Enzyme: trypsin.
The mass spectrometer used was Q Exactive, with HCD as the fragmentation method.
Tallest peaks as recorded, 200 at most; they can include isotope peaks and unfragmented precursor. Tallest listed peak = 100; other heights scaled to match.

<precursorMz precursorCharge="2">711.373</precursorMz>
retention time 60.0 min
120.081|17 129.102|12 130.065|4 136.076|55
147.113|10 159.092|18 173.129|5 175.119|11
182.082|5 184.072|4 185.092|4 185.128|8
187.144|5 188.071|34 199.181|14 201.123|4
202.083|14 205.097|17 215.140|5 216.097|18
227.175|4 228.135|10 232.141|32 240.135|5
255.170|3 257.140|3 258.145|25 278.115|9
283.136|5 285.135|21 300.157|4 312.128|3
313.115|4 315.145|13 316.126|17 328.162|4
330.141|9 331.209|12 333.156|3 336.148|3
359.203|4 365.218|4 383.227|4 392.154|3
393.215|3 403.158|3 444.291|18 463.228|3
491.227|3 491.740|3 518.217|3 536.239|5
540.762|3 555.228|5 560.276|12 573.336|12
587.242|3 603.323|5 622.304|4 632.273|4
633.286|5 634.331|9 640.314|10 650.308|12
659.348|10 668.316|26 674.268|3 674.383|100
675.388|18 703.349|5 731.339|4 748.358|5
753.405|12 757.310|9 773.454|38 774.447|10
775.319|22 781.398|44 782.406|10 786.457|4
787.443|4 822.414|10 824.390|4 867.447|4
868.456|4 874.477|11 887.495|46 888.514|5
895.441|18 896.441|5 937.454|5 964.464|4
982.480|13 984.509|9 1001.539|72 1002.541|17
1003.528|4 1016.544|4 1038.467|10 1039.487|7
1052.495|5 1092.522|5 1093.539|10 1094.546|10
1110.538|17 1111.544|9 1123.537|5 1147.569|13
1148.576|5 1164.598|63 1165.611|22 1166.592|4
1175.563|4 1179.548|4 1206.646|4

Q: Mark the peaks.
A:
y1	175.119
y2	232.141
y3	331.209
y4	444.291
y5	573.336
y6	674.383
y7	773.454
y8	887.495
y9	1001.539
y10	1164.598
b3	258.145
b7	748.358
y9-NH3	984.509
y10-NH3	1147.569
y12-NH3++	659.348
b3-H2O	240.135
b6-NH3	632.273
b7-NH3	731.339
internal VT-CO	173.129
internal VT	201.123
internal YN	278.115
internal NNV	328.162
internal YNN	392.154
internal YNNV	491.227
Y immonium	136.076
y6 iso1	675.388
y9 iso1	1002.541
y10-NH3 iso1	1148.576
y10 iso1	1165.611

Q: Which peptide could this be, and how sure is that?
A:
1. SGIYNNVTELVGR (confidence 0.99)

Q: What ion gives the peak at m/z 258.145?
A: At m/z 258.145: b3, corresponding to the first 3 residues (SGI), charge 1+.